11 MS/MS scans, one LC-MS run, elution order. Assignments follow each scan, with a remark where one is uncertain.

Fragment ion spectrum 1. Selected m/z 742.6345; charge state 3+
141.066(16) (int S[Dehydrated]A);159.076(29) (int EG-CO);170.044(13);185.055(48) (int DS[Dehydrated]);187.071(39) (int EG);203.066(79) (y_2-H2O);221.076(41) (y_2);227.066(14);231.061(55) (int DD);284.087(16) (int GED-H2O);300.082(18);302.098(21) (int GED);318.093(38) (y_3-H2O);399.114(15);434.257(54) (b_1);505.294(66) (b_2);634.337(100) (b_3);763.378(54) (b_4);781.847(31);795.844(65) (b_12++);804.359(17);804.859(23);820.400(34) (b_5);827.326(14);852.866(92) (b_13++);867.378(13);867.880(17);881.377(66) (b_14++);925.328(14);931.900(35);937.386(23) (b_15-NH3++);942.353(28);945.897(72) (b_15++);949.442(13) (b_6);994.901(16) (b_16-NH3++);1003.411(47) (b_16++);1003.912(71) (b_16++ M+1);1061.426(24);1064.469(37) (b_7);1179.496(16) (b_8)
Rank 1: [TMTpro]-EAEEGEDDRDS[Dehydrated]ANGEDDS
Probability: 80%
Precursor neutral mass: 2224.882 Da

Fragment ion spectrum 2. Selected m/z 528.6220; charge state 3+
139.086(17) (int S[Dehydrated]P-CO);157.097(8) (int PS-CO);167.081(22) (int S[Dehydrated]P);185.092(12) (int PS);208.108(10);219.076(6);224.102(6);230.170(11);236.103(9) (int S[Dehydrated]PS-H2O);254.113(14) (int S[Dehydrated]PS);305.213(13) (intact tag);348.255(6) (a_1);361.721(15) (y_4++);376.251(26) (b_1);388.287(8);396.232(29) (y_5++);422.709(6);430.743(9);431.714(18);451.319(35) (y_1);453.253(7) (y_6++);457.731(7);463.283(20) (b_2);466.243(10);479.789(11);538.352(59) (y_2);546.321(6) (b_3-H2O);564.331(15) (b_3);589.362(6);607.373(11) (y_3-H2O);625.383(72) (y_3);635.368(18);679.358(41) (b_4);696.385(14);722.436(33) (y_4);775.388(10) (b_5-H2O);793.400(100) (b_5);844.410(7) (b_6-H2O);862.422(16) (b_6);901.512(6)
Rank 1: [TMTpro]-ASTDNS[Dehydrated]PSSK[TMTpro]
Probability: 90%
Monoisotopic mass: 1582.8448 Da | Precursor neutral mass: 1582.844 Da | Residues the ladder does not order: none

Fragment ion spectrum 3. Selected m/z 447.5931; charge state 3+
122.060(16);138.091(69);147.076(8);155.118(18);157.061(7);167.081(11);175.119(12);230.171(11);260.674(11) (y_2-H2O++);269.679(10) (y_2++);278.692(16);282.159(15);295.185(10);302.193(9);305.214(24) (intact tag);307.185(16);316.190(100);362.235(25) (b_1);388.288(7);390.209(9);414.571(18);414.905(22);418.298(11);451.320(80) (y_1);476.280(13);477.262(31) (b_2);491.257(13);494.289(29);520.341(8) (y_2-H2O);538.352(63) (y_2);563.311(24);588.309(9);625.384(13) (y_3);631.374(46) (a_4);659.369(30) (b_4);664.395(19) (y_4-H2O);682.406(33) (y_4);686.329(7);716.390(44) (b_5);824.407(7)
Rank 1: [TMTpro]-GDS[Dehydrated]IGSSK[TMTpro]
Probability: 90%
Monoisotopic mass: 1339.7593 Da | Precursor neutral mass: 1339.757 Da | Residues the ladder does not order: S3-I4

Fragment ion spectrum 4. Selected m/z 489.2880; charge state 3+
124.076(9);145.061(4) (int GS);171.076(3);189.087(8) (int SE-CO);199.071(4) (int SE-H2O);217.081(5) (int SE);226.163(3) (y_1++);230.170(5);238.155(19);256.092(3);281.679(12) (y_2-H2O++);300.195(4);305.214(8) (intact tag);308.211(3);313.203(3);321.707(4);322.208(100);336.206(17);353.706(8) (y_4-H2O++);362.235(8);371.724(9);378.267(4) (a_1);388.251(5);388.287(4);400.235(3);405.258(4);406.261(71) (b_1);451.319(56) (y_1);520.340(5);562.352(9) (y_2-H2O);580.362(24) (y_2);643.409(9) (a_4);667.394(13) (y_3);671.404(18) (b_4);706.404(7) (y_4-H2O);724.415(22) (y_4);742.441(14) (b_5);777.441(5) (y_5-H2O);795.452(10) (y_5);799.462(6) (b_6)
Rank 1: [TMTpro]-TPS[Dehydrated]VAGSEK[TMTpro]
Probability: 85%
Monoisotopic mass: 1464.8433 Da | Precursor neutral mass: 1464.842 Da | Residues the ladder does not order: P2-V4

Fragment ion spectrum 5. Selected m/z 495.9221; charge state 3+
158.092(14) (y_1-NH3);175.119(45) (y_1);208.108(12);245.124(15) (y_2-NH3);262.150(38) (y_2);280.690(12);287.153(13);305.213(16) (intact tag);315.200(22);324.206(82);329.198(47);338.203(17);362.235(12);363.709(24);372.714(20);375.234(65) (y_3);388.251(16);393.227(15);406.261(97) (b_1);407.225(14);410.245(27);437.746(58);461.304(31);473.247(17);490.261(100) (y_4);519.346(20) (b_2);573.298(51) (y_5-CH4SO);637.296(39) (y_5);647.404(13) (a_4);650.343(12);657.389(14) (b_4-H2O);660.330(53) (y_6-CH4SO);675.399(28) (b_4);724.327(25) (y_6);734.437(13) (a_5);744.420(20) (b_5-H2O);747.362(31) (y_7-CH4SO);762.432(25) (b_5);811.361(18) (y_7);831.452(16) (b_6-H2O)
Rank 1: [TMTpro]-TLS[Dehydrated]SSSM[Oxidation]DLSR
Probability: 50%
Competing matches: [TMTpro]-TLSS[Dehydrated]SSM[Oxidation]DLSR, 40%
The fragments leave the site open.
Precursor neutral mass: 1484.744 Da

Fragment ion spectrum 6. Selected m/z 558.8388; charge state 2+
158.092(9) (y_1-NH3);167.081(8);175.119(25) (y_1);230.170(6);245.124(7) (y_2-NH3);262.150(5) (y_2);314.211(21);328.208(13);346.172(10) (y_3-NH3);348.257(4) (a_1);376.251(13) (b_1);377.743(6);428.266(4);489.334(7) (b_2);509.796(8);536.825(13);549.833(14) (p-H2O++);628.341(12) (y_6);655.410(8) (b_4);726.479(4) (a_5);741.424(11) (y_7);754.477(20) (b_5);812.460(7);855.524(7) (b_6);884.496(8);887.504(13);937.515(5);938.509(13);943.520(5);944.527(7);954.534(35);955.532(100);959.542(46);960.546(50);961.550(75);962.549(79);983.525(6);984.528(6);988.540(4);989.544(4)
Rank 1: [TMTpro]-ALS[Dehydrated]PVTSR
Probability: 85%
Monoisotopic mass: 1115.6623 Da | Precursor neutral mass: 1115.663 Da | Residues the ladder does not order: S3-P4

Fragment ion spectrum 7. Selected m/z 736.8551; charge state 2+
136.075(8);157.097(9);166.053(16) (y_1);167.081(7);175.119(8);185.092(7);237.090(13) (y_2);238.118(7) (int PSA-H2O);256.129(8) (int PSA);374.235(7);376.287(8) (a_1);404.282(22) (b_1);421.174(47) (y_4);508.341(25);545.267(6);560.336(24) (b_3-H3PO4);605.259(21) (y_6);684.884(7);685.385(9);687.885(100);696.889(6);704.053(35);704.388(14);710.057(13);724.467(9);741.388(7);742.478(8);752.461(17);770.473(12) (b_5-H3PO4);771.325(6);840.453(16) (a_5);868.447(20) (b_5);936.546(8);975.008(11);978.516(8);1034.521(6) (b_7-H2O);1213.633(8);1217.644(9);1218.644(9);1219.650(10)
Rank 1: [TMTpro]-VSS[Phospho]PLPSPSAM[Oxidation]
Probability: 85%
Competing matches: [TMTpro]-VS[Phospho]SPLPSPSAM[Oxidation], 10%
The fragments leave the site open.
Monoisotopic mass: 1471.6954 Da | Precursor neutral mass: 1471.696 Da | Residues the ladder does not order: S2-L5, P6-S7, P8-S9

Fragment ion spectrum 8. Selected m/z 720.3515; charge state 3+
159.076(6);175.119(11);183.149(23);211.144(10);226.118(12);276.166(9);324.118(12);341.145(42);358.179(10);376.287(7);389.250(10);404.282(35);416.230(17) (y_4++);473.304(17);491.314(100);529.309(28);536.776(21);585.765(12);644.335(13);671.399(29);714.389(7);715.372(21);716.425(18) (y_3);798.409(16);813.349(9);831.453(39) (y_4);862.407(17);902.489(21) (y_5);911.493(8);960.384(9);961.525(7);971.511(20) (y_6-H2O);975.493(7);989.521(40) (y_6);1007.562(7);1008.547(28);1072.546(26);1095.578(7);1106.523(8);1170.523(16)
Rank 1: [TMTpro]-FC[Carbamidomethyl]MAY[Phospho]ISADQHK[TMTpro]
Probability: 20%
Competing matches: [TMTpro]-FC[Carbamidomethyl]MAYIS[Phospho]ADQHK[TMTpro], 5%
The fragments leave the site open.
Precursor neutral mass: 2158.033 Da

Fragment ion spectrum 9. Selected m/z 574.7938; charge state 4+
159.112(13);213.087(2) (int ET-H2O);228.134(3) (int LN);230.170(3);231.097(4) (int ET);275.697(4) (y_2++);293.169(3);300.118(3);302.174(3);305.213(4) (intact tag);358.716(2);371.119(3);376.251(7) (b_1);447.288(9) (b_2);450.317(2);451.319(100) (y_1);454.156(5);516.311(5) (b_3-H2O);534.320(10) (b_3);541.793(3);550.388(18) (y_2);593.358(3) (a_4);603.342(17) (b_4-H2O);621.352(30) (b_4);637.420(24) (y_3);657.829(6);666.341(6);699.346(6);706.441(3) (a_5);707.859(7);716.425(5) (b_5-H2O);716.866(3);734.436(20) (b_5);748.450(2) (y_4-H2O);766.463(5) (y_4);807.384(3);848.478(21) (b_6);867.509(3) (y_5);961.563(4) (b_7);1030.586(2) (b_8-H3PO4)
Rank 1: [TMTpro]-AASSLNLS[Phospho]N[Deamidated]GETESVK[TMTpro]
Probability: 90%
Monoisotopic mass: 2295.1492 Da | Precursor neutral mass: 2295.146 Da | Residues the ladder does not order: S8-E11

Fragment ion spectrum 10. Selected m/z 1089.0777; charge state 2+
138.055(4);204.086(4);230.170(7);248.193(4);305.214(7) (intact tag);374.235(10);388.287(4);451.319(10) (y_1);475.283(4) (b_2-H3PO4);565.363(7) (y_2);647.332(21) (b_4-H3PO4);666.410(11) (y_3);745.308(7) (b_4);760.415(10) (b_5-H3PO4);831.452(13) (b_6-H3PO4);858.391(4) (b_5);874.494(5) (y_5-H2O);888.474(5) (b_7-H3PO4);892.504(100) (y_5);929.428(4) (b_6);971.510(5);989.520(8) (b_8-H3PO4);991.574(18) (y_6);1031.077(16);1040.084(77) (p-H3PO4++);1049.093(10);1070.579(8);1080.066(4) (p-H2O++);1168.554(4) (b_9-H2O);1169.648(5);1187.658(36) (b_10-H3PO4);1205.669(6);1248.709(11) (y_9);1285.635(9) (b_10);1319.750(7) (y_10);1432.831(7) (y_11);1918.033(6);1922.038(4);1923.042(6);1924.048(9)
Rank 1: [TMTpro]-S[Phospho]TGDIAGTVVPETNK[TMTpro]
Probability: 85%
Monoisotopic mass: 2176.1274 Da | Precursor neutral mass: 2176.141 Da | Residues the ladder does not order: S1-D4, G7-V9, P11-E12

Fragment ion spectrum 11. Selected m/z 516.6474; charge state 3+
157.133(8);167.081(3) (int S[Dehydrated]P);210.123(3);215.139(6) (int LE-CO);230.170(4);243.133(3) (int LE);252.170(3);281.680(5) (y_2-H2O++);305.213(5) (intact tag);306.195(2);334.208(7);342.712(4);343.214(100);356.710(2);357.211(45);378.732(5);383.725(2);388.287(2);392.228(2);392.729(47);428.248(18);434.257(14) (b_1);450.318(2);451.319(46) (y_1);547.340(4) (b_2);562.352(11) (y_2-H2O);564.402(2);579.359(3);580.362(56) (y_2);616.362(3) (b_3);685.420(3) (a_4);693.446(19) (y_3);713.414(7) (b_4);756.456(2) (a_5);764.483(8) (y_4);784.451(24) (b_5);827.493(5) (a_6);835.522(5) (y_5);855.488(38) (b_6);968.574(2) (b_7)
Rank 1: [TMTpro]-ELS[Dehydrated]PAALEK[TMTpro]
Probability: 85%
Monoisotopic mass: 1546.9216 Da | Precursor neutral mass: 1546.920 Da | Residues the ladder does not order: none

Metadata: Sample source (organism): Homo sapiens. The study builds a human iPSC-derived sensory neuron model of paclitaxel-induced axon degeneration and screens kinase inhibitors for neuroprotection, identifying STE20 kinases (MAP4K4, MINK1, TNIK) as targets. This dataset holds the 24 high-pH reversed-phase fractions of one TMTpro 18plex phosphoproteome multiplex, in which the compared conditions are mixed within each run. Sample conditions: run type: fraction series; extract: Fe-NTA phosphopeptide enrichment; fraction: 4. The proteins had been digested by trypsin. Mass spectrometer: Orbitrap Ascend. Fragmentation method: HCD.